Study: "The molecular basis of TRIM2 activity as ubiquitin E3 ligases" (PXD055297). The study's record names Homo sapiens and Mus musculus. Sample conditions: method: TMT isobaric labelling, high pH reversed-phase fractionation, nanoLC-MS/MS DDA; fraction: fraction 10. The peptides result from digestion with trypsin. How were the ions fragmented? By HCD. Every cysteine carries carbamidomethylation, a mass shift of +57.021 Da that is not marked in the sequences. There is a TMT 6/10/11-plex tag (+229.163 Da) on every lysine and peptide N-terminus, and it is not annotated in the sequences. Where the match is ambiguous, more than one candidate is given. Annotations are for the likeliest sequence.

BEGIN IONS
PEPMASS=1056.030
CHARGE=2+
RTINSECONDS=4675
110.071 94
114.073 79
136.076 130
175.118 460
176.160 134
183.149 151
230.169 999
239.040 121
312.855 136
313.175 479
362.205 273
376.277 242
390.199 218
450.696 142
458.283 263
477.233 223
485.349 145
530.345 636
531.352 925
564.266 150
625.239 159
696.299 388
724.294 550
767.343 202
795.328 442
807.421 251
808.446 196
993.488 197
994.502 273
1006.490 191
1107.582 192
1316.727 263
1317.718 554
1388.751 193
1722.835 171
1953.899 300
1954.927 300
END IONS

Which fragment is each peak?
136.08 -> imm. Y | 175.12 -> y1 | 230.17 -> cleaved tag | 362.21 -> a1 | 390.20 -> b1 | 477.23 -> b2 | 564.27 -> b3 | 696.30 -> a4 | 724.29 -> b4 | 795.33 -> b5 | 807.42 -> y7 | 993.49 -> y9 | 1316.73 -> y12

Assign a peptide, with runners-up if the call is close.
CSSCAPIIGEYAGEVLR
Est. probability: 99%
Could also be: -

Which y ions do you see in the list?
y1, y7, y9 and y12.

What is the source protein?
Tetraspanin-13 (Tspan13, Q9D8C2, Mus musculus), residues 151 to 167.

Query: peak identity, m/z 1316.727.
m/z 1316.727 is due to y12, that is, the last 12 residues (PIIGEYAGEVLR), charge 1+.